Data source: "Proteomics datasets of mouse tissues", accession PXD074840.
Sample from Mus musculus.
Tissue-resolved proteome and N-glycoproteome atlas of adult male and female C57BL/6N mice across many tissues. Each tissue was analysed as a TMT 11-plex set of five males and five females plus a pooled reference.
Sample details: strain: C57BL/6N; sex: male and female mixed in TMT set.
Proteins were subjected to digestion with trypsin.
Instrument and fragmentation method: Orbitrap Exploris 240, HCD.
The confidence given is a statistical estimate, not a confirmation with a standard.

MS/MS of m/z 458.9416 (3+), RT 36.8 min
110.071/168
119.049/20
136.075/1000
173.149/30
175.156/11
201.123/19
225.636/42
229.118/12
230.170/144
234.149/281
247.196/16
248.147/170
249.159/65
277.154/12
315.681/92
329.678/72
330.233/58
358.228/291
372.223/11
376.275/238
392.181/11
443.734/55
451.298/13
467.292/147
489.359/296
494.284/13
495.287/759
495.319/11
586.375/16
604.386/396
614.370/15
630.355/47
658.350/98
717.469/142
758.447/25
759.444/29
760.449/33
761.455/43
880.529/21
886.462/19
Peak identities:
y_1 +K[TMT6plex] 376.28
y_2 +L 489.36
y_3 +D 604.39
y_4 +I 717.47
y_5 +Y 880.53
b_1 +[TMT6plex]-Q 358.23
b_2 +H 495.29
b_2^2 248.15
b_3 +Y 658.35
b_3^2 329.68
b_5 +ID 886.46
b_5^2 443.73
y_3-H2O 586.38
a_1 330.23
a_2 467.29
a_3 630.36
int. ID-CO 201.12
int. ID 229.12
int. YI-CO 249.16
int. YI 277.15
int. YID 392.18
imm(H) 110.07
imm(Y) 136.08
cleaved tag 230.17
Rank 1: [TMT6plex]-QHYIDLK[TMT6plex]
Estimated probability: 99%
Formula: C58[13C]8H105N13[15N]2O16 | Precursor error: -3.1 ppm | Bond coverage: 6 of 6 | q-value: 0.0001 | Precursor neutral mass: 1373.803 Da